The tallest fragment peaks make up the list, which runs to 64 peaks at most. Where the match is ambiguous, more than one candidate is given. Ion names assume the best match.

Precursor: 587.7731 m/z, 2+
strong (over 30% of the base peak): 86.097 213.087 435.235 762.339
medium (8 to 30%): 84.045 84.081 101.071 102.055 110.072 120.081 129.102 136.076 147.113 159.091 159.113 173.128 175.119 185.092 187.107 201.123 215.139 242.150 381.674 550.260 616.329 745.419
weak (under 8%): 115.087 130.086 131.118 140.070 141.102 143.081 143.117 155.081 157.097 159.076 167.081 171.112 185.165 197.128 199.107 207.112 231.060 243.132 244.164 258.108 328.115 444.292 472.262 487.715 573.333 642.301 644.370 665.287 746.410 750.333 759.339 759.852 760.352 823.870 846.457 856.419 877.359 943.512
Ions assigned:
y1 +R	175.119
y3 +PY	435.235
y4 +D	550.260
y5 +D	665.287
y6 +P	762.339
y6++	381.674
y7 +D	877.359
y8++ +P	487.715
b2 +LS	201.123
a2	173.128
internal DPD	328.115
imm. L/I	86.097
imm. Y	136.076
Interpretation: LSPDPDDPYR (99%)
PTMs: none; Elemental formula: C51H75N13O19; Calculated mass: 1173.5302 Da; Mass error: +1.2 ppm; Bond coverage: 7 of 9; Protein match: UTP-monosaccharide-1-phosphate uridylyltransferase (PANT1444_LOCUS21792, A0A7S0I6A8); Protein's organism: Phaeocystis antarctica; Precursor neutral mass: 1173.532 Da; Stretches of unproven order: L1-S2, P8-Y9

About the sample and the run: The sample material stems from Phaeocystis antarctica. Digestion: trypsin. MS/MS acquired on Q Exactive.